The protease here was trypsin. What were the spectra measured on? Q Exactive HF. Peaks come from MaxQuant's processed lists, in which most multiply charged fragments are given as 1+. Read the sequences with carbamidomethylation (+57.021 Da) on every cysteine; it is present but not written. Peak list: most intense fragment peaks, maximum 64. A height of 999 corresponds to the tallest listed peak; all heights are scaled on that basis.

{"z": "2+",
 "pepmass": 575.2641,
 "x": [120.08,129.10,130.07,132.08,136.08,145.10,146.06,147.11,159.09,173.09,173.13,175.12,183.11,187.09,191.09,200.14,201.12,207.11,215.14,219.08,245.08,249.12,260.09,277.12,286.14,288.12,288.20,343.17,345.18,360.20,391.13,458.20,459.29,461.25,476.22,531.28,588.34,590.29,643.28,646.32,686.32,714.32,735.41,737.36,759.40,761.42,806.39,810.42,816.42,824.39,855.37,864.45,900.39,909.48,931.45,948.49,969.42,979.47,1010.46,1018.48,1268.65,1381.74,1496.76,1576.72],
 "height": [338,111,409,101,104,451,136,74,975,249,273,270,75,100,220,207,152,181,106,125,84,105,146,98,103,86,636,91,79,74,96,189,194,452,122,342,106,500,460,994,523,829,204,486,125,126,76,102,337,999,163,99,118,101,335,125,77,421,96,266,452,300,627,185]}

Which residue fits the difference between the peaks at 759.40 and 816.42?
The gap comes to 57.02. The residue that fits is glycine (G), residue mass 57.02.

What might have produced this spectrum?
{"MSDGLN(deam)GADLR": 0.99}

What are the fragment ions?
y1 = 175.12; a2 = 191.09; b2 = 219.08; SDG internal = 260.09; DGL internal = 286.14; y2 = 288.20; b4 = 391.13; y5 = 531.28; y6 = 646.32; y7 = 759.40; y8 = 816.42; y9 = 931.45; y10 = 1018.48

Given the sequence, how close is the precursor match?
Error +0.4 ppm vs. calculated m/z 575.2639.

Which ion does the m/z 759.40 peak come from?
You are looking at y7 at m/z 759.40, which corresponds to the last 7 residues (LNGADLR), charge 1+.